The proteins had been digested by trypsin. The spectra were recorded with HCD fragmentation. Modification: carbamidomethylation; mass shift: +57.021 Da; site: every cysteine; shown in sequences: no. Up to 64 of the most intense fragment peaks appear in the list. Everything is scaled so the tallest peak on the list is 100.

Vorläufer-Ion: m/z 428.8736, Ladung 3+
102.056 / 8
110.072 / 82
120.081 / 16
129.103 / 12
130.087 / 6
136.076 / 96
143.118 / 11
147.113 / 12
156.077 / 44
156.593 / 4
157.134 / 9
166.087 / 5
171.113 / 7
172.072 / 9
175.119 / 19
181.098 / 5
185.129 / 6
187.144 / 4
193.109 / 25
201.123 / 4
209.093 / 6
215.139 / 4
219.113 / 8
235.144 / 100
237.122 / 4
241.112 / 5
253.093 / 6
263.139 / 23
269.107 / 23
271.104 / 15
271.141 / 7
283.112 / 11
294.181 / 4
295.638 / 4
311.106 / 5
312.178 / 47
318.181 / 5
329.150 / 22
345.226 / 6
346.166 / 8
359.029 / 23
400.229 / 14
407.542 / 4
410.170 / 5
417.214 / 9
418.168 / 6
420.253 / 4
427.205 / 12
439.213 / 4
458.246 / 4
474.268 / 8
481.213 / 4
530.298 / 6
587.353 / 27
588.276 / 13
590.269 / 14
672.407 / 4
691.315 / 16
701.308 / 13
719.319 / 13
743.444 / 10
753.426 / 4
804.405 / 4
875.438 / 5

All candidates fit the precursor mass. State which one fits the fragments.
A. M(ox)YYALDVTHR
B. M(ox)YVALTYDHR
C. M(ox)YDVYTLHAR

Final answer: B, M(ox)YVALTYDHR. b and y ions with a match: 4 for A, 12 for B and 2 for C.

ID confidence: near certain, 99%
Annotation: immonium Y = 136.076 | immonium H = 110.072 | y2 = 312.178 | y1 = 175.119 | y5 = 691.315 | y4 = 590.269 | y3 = 427.205 | a2 = 283.112 | b4-CH4SO = 417.214 | y5++ = 346.166 | b5-CH4SO = 530.298 | b2 = 311.106 | y7 = 875.438 | y6 = 804.405 | y2++ = 156.593 | y4++ = 295.638 | parent-CH4SO+++ = 407.542 | b4 = 481.213